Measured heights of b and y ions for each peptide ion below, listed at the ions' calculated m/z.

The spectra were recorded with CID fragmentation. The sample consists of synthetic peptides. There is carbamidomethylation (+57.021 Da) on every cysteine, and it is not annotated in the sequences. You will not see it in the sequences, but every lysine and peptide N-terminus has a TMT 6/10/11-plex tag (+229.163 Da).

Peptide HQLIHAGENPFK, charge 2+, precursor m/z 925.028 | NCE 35
```text
pk 367.229 0.190 (b1)
pk 376.276 0.280 (y1)
pk 465.280 0.030 (b6(2+))
pk 493.790 0.020 (b7(2+))
pk 495.288 0.510 (b2)
pk 496.274 0.110 (y7(2+))
pk 523.344 0.070 (y2)
pk 564.804 0.020 (y8(2+))
pk 608.372 0.770 (b3)
pk 615.333 0.040 (b9(2+))
pk 620.397 0.840 (y3)
pk 621.346 0.340 (y9(2+))
pk 663.859 0.020 (b10(2+))
pk 677.888 0.020 (y10(2+))
pk 721.456 0.990 (b4)
pk 734.440 0.610 (y4)
pk 737.394 0.030 (b11(2+))
pk 741.917 0.040 (y11(2+))
pk 858.515 0.690 (b5)
pk 863.482 0.080 (y5)
pk 920.504 0.020 (y6)
pk 929.552 0.050 (b6)
pk 986.573 0.070 (b7)
pk 991.541 0.670 (y7)
pk 1115.616 0.240 (b8)
pk 1128.600 1.000 (y8)
pk 1229.659 0.360 (b9)
pk 1241.684 0.300 (y9)
pk 1326.712 0.020 (b10)
pk 1354.768 0.180 (y10)
pk 1473.780 0.100 (b11)
pk 1482.827 0.060 (y11)
```

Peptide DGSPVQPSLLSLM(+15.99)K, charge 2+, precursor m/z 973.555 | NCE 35
```text
pk 345.197 0.170 (b1)
pk 376.276 0.090 (y1)
pk 402.219 0.060 (b2)
pk 489.251 0.360 (b3)
pk 523.311 0.050 (y2)
pk 586.303 0.020 (b4)
pk 636.395 0.040 (y3)
pk 685.372 0.350 (b5)
pk 723.427 0.130 (y4)
pk 729.434 0.030 (y11(2+))
pk 772.950 0.080 (y12(2+))
pk 813.430 1.000 (b6)
pk 836.511 0.100 (y5)
pk 910.483 0.020 (b7)
pk 949.595 0.040 (y6)
pk 997.515 0.040 (b8)
pk 1036.627 0.030 (y7)
pk 1110.599 0.090 (b9)
pk 1133.680 0.660 (y8)
pk 1223.683 0.150 (b10)
pk 1261.739 0.150 (y9)
pk 1310.715 0.050 (b11)
pk 1360.807 0.020 (y10)
pk 1423.799 0.070 (b12)
pk 1457.860 0.230 (y11)
pk 1544.892 0.020 (y12)
pk 1570.835 0.040 (b13)
pk 1601.913 0.130 (y13)
```

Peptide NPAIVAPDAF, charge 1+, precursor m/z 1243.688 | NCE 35
```text
pk 441.266 0.050 (b2)
pk 449.203 0.020 (y4)
pk 512.303 0.220 (b3)
pk 520.240 0.010 (y5)
pk 625.387 0.510 (b4)
pk 724.456 0.720 (b5)
pk 795.493 1.000 (b6)
pk 900.483 0.110 (y9)
pk 1007.572 0.330 (b8)
pk 1078.609 0.240 (b9)
```

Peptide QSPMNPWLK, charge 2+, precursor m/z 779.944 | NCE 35
```text
pk 358.229 0.277 (b1)
pk 376.276 0.614 (y1)
pk 386.750 0.024 (y4(2+))
pk 443.771 0.024 (y5(2+))
pk 445.261 0.349 (b2)
pk 489.360 1.000 (y2)
pk 542.314 0.012 (b3)
pk 557.818 0.048 (y7(2+))
pk 601.334 0.072 (y8(2+))
pk 673.354 0.169 (b4)
pk 675.439 0.108 (y3)
pk 772.492 0.385 (y4)
pk 787.397 0.337 (b5)
pk 884.450 0.048 (b6)
pk 886.535 0.145 (y5)
pk 1017.575 0.048 (y6)
pk 1070.529 0.265 (b7)
pk 1114.628 0.506 (y7)
pk 1183.613 0.325 (b8)
pk 1201.660 0.385 (y8)
```